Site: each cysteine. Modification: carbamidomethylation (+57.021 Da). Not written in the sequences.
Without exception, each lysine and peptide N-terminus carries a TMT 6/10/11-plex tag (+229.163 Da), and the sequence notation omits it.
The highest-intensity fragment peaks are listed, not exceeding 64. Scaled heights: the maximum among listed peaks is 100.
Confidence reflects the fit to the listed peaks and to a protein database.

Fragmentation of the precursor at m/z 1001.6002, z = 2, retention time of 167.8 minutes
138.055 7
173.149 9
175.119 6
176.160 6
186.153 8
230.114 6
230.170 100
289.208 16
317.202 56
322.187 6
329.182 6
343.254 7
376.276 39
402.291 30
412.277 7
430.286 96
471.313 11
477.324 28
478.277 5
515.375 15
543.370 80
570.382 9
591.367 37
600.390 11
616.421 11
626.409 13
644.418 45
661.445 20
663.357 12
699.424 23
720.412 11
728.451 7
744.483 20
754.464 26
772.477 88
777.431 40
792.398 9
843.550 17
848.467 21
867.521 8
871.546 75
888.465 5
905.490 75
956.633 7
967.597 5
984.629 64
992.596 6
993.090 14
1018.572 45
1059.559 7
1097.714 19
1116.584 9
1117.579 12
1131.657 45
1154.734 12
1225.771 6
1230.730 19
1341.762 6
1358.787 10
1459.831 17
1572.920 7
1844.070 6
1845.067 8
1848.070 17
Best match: SLLTQVLLGAGENTK
Estimated probability: 0.99
Alternatives: none
Modifications: only the fixed ones
Theoretical neutral mass: 2001.1876 Da
Intensity explained: 85%
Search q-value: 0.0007
Protein match: Plasma protease C1 inhibitor (SERPING1, P05155)
Position in protein: 176-190
Organism: Homo sapiens
Neutral mass: 2001.186 Da
Peak labels: int. TQ (230.114) | whole tag (230.170) | a1 (289.208) | b1 (317.202) | int. TQV (329.182) | y1 (376.276) | a2 (402.291) | b2-H2O (412.277) | b2 (430.286) | y2 (477.324) | a3 (515.375) | b3 (543.370) | y3 (591.367) | a4 (616.421) | b4-H2O (626.409) | b4 (644.418) | y4 (720.412) | a5 (744.483) | b5-H2O (754.464) | b5 (772.477) | y5 (777.431) | a6 (843.550) | y6 (848.467) | b6 (871.546) | y7-NH3 (888.465) | y7 (905.490) | a7 (956.633) | b7-NH3 (967.597) | b7 (984.629) | prec-H2O++ (992.596) | prec-NH3++ (993.090) | y8 (1018.572) | b8 (1097.714) | y9 (1131.657) | b9 (1154.734) | b10 (1225.771) | y10 (1230.730) | y11-NH3 (1341.762) | y11 (1358.787) | y12 (1459.831) | y13 (1572.920)

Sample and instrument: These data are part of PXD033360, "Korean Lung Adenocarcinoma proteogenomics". Organism: Homo sapiens. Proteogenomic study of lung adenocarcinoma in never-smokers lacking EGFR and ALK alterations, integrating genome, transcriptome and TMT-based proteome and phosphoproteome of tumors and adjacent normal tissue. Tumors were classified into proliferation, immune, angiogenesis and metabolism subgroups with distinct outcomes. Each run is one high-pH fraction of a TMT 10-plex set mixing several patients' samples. Cryo-pulverized tissue lysed in 8 M urea, reduced, alkylated, LysC/trypsin digested, TMT 10-plex labelled, high-pH reversed-phase fractionated (24 fractions), nanoLC C18 50 cm, 180 min gradient, Q Exactive DDA HCD. Conditions of this sample: material: lung tissue; clinical group: never-smoker lung adenocarcinoma without EGFR or ALK alteration; extract: tryptic peptides, high-pH reversed-phase fraction, global proteome; fraction: 6. The digesting enzyme was trypsin. Instrument: Q Exactive; fragmentation: HCD.